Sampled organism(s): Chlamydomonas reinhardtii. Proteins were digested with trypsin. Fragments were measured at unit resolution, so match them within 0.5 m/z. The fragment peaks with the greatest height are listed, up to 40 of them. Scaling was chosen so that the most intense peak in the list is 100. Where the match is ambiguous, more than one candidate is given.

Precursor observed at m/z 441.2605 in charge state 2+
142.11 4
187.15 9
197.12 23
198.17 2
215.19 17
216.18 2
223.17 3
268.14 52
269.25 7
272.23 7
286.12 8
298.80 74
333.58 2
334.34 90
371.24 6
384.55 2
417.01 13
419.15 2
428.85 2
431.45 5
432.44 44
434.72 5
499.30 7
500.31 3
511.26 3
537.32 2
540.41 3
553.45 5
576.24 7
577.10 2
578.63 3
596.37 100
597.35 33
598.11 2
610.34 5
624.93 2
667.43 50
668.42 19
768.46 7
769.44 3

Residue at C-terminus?
R = arginine.

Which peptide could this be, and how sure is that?
ITAPGAVPR
Est. probability: 99%
Other possibilities: none

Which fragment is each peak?
596.37 → y6+
334.34 → y7++
298.80 → y6++
268.14 → b3-H2O+
667.43 → y7+
432.44 → precursor-H2O++
597.35 → y6+ M+1
197.12 → b2-H2O+
668.42 → y7+ M+1
215.19 → b2+
187.15 → a2+
286.12 → b3+
499.30 → y5+
768.46 → y8+
272.23 → y2+
371.24 → y3+
610.34 → b7+
500.31 → y5+ M+1
769.44 → y8+ M+1
511.26 → b6+

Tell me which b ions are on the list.
b2, b3, b6 and b7.

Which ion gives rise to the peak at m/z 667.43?
m/z 667.43, ion y7+, the last 7 residues (APGAVPR), charge 1+.

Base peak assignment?
m/z 596.37 is labelled y6+, which refers to the last 6 residues (PGAVPR), charge 1+.